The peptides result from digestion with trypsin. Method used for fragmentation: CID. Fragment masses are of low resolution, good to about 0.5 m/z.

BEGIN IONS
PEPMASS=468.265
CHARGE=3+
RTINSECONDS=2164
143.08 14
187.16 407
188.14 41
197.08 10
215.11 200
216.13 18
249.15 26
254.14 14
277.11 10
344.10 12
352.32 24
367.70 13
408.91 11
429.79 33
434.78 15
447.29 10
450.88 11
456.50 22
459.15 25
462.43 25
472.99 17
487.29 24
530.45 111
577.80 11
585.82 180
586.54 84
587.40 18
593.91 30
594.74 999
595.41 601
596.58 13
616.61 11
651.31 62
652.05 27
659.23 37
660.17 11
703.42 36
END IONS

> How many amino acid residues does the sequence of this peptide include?
12 amino acid residues.

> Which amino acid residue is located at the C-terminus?
Lysine (K).

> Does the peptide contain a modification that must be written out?
Yes, it has a heavy SILAC label on K10 and a heavy SILAC label on K12.

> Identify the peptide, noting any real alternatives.
1. TLEDQLSEVK(+6.02)TK(+6.02) (0.99)

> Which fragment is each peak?
a2 (187.16); b2 (215.11); y6++ (352.32); b4 (459.15); parent-H2O+++ (462.43); y4 (487.29); y9++ (530.45); y10-H2O++ (585.82); y10-NH3++ (586.54); y10++ (594.74); y11++ (651.31); y6 (703.42)